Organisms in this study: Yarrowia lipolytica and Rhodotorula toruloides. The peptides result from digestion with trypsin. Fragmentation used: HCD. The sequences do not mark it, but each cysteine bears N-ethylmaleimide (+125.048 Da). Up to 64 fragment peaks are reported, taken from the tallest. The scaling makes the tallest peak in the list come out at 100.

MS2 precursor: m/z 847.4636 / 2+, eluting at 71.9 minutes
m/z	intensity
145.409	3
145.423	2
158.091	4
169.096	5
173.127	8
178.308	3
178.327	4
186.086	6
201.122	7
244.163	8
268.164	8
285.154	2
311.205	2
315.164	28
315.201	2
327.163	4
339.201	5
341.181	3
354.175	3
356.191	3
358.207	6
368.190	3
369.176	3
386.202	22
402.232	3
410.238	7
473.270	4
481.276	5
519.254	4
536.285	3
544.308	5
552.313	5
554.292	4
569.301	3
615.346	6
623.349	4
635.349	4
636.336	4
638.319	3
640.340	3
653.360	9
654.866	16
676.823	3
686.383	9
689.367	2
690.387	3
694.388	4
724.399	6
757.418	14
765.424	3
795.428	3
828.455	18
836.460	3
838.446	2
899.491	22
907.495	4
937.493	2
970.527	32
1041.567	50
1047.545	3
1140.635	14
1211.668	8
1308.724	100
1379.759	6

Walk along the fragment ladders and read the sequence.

At charge 2+, a precursor m/z of 847.4636 gives a neutral mass of 1692.913 Da.

Here is the y series, read from the C-terminus and starting from water plus a proton (19.018):
y2 244.163: +225.145 = a gap, perhaps K + P
y3 315.201: +71.038 = A
y4 402.232: +87.031 = S
y5 473.270: +71.038 = A
y6 544.308: +71.038 = A
y7 615.346: +71.038 = A
y8 686.383: +71.037 = A
y9 757.418: +71.035 = A
y10 828.455: +71.037 = A
y11 899.491: +71.036 = A
y12 970.527: +71.036 = A
y13 1041.567: +71.040 = A
y14 1140.635: +99.068 = V
y15 1211.668: +71.033 = A
y16 1308.724: +97.056 = P
y17 1379.759: +71.035 = A
Delta (MH+ - last y): 314.16 = a gap, perhaps K + W

The b series goes from the N-terminus, and its starting value is a proton (1.007):
b2 201.122: +200.115 = a gap, perhaps L/I + S, or T + V
b3 315.164: +114.042 = N
b4 386.202: +71.038 = A
b6 554.292: +168.090 = a gap, perhaps A + P
b7 653.360: +99.068 = V
b8 724.399: +71.039 = A
b9 795.428: +71.029 = A

Together the steps give [200.115]NAPAVAAAAAAAAASA[225.145], with each open stretch written as its mass.

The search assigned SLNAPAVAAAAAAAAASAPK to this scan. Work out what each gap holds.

- SL: calculated 200.116, observed 200.115
- PK: calculated 225.148, observed 225.145
Whole peptide: calculated 1692.916 Da, measured 1692.913.

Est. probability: 0.99
Ions assigned: 158.091 [internal NA-CO] | 169.096 [internal AP] | 173.127 [a2] | 186.086 [internal NA] | 201.122 [b2] | 244.163 [y2] | 268.164 [internal PAV] | 285.154 [internal AAAA] | 315.164 [b3] | 315.201 [y3] | 327.163 [internal ASAP] | 339.201 [internal APAV] | 354.175 [internal NAPA] | 358.207 [a4] | 368.190 [b4-H2O] | 369.176 [b4-NH3] | 386.202 [b4] | 402.232 [y4] | 410.238 [internal PAVAA] | 473.270 [y5] | 481.276 [internal PAVAAA] | 536.285 [b6-H2O] | 544.308 [y6] | 554.292 [b6] | 615.346 [y7] | 635.349 [b7-H2O] | 636.336 [b7-NH3] | 653.360 [b7] | 654.866 [y16++] | 686.383 [y8] | 690.387 [y17++] | 724.399 [b8] | 757.418 [y9] | 795.428 [b9] | 828.455 [y10] | 899.491 [y11] | 970.527 [y12] | 1041.567 [y13] | 1140.635 [y14] | 1211.668 [y15] | 1308.724 [y16] | 1379.759 [y17]